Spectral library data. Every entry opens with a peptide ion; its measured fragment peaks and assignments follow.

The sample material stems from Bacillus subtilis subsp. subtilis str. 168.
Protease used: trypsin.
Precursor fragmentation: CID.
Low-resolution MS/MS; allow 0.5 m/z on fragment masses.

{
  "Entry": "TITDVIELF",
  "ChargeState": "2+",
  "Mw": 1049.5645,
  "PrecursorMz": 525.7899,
  "mz_values": [166.1, 187.2, 214.6, 215.2, 239.3, 243.2, 251.0, 279.2, 312.2, 316.0, 338.2, 350.0, 356.2, 380.3, 382.2, 384.1, 388.3, 390.2, 393.3, 394.3, 395.3, 397.3, 399.2, 408.2, 409.3, 410.4, 411.3, 412.3, 413.3, 416.0, 425.2, 426.3, 427.3, 431.4, 434.4, 435.8, 442.1, 443.3, 453.3, 454.3, 466.3, 467.3, 468.2, 469.3, 474.0, 479.4, 480.4, 481.3, 482.4, 483.3, 488.3, 489.5, 490.6, 494.1, 495.5, 496.6, 497.4, 498.3, 499.2, 499.9, 502.5, 503.5, 504.6, 507.3, 508.3, 509.3, 510.2, 512.3, 513.3, 514.1, 516.1, 517.1, 519.0, 530.3, 578.6, 588.1, 596.4, 620.5, 624.4, 625.5, 631.2, 643.4, 644.5, 672.9, 679.6, 681.1, 682.1, 682.9, 721.6, 722.8, 730.6, 735.6, 754.5, 772.4, 818.5, 836.5, 857.8, 867.5, 868.6, 885.5],
  "intensity_values": [20, 4, 4, 6, 4, 8, 3, 34, 3, 5, 4, 3, 25, 3, 3, 3, 3, 20, 3, 5, 5, 4, 6, 73, 6, 5, 5, 6, 10, 3, 3, 7, 4, 5, 4, 3, 5, 16, 3, 6, 3, 5, 9, 3, 4, 4, 7, 9, 5, 4, 4, 4, 4, 9, 6, 5, 17, 11, 4, 3, 11, 10, 4, 38, 39, 20, 4, 16, 4, 9, 21, 27, 4, 3, 3, 3, 4, 4, 5, 29, 4, 100, 4, 4, 3, 52, 15, 4, 5, 9, 9, 4, 15, 39, 3, 11, 3, 37, 3, 77],
  "label": ["y1", "a2", "", "b2", "", "", "", "y2", "", "", "", "", "", "", "", "", "", "y3-H2O", "", "", "", "", "", "y3", "y3+i", "", "", "", "b4-H2O", "", "", "", "", "", "", "", "", "", "", "", "", "", "", "", "", "", "", "", "", "", "", "", "", "", "", "", "", "", "", "", "", "", "", "", "", "", "", "b5-H2O", "b5-H2O+i", "", "", "prec-H2O^2", "", "b5", "", "", "", "y5", "", "", "", "b6", "b6+i", "", "", "", "", "", "", "", "", "", "b7-H2O", "b7", "", "y7", "", "b8-H2O", "b8-H2O+i", "b8"]
}
Estimated probability: 99%

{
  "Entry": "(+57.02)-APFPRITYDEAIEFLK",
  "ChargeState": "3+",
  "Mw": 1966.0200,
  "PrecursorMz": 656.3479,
  "mz_values": [386.3, 407.3, 429.3, 506.4, 507.4, 534.6, 536.3, 542.3, 543.5, 560.0, 562.1, 563.0, 566.7, 579.2, 580.1, 581.3, 601.8, 607.7, 611.1, 611.9, 613.9, 617.9, 618.6, 621.6, 624.5, 625.5, 626.6, 627.5, 631.8, 634.1, 635.3, 637.4, 638.6, 639.4, 640.5, 641.5, 642.4, 643.6, 644.7, 645.4, 646.2, 646.9, 649.4, 695.9, 701.7, 705.8, 706.7, 712.1, 720.6, 721.6, 730.0, 730.7, 736.3, 740.7, 741.6, 749.7, 750.8, 754.8, 755.4, 758.4, 759.2, 768.4, 769.4, 770.4, 771.5, 772.7, 773.3, 775.6, 776.6, 778.7, 779.3, 781.2, 783.1, 783.8, 787.8, 788.5, 789.6, 793.7, 798.1, 799.1, 800.5, 802.9, 826.2, 840.5, 849.5, 853.5, 854.6, 871.7, 872.6, 876.5, 881.6, 882.5, 883.6, 890.9, 910.9, 920.3, 921.1, 964.6, 1011.5, 1060.7],
  "intensity_values": [5, 7, 5, 6, 5, 7, 11, 7, 6, 16, 5, 8, 36, 17, 5, 11, 6, 8, 6, 9, 90, 94, 13, 7, 22, 5, 7, 7, 6, 6, 14, 9, 27, 8, 18, 33, 6, 9, 7, 15, 6, 11, 16, 5, 7, 7, 9, 12, 16, 8, 9, 16, 8, 13, 6, 7, 11, 9, 10, 8, 6, 31, 14, 5, 6, 99, 87, 6, 12, 5, 8, 9, 23, 32, 22, 10, 6, 20, 90, 5, 6, 5, 10, 9, 12, 6, 5, 89, 7, 9, 7, 10, 7, 5, 6, 100, 12, 9, 7, 6],
  "label": ["", "y3", "", "", "", "", "y4", "", "", "b9^2", "", "", "", "", "", "", "", "", "", "", "y15^3", "", "", "", "b10^2", "", "", "", "", "", "", "", "", "", "", "", "", "", "", "", "", "", "y5", "", "", "", "", "", "y6", "y6+i", "", "", "", "", "", "", "", "", "", "", "", "", "", "", "", "", "", "", "", "", "", "b13^2", "", "", "", "", "", "", "y13^2", "", "", "", "", "b7", "y7", "", "", "y14^2", "", "", "", "", "", "", "", "y15^2", "", "y8", "", ""]
}
Estimated probability: 85%

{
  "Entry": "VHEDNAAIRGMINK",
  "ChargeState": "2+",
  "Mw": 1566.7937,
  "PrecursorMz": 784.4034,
  "mz_values": [261.2, 341.3, 366.2, 369.2, 429.2, 430.3, 481.3, 527.8, 528.9, 542.4, 598.2, 609.5, 611.3, 617.5, 626.1, 627.1, 628.3, 652.6, 654.6, 655.4, 660.7, 661.9, 664.2, 666.4, 667.5, 668.4, 669.7, 676.6, 677.5, 678.8, 679.5, 684.5, 690.8, 703.6, 705.4, 707.6, 711.7, 714.4, 716.7, 717.8, 718.5, 719.5, 720.4, 726.2, 727.1, 730.6, 731.5, 732.3, 735.1, 737.4, 739.6, 740.5, 742.5, 744.3, 746.4, 747.5, 748.5, 749.4, 752.5, 753.8, 758.2, 760.8, 761.8, 762.6, 764.5, 765.6, 766.6, 767.5, 770.3, 772.5, 774.6, 775.7, 776.5, 820.5, 821.4, 850.6, 861.5, 902.7, 910.6, 925.6, 958.6, 973.6, 1024.6, 1045.6, 1054.5, 1055.5, 1056.6, 1087.6, 1088.8, 1174.6, 1194.7, 1202.8, 1203.7, 1208.7, 1225.5, 1307.7, 1308.6, 1314.7, 1331.8, 1332.8],
  "intensity_values": [10, 21, 17, 13, 62, 10, 21, 100, 19, 18, 17, 10, 11, 10, 91, 17, 37, 9, 13, 12, 11, 15, 10, 30, 16, 26, 10, 83, 23, 9, 9, 10, 14, 15, 26, 15, 55, 10, 9, 26, 15, 15, 18, 60, 26, 10, 42, 9, 65, 22, 15, 12, 10, 18, 13, 9, 13, 19, 16, 20, 9, 13, 17, 17, 17, 54, 77, 34, 11, 10, 83, 54, 13, 24, 12, 14, 14, 22, 9, 24, 14, 10, 10, 14, 76, 36, 17, 40, 14, 14, 17, 19, 10, 9, 21, 28, 11, 11, 36, 15],
  "label": ["y2", "", "b3", "", "", "", "b4", "", "", "", "", "", "", "", "", "", "", "", "", "", "", "", "", "b6", "b6+i", "", "", "", "", "", "", "", "", "", "", "", "b13^2", "", "", "", "", "", "b7-NH3", "", "", "", "", "", "y13^2", "b7", "", "", "", "", "", "", "", "", "", "", "", "", "", "", "", "", "", "", "", "", "", "", "", "", "", "b8", "", "y8", "", "", "", "y9", "", "b10-H2O", "", "", "", "y10", "", "", "b11", "y11", "y11+i", "", "", "b12", "b12+i", "", "y12", "y12+i"]
}
Estimated probability: 99%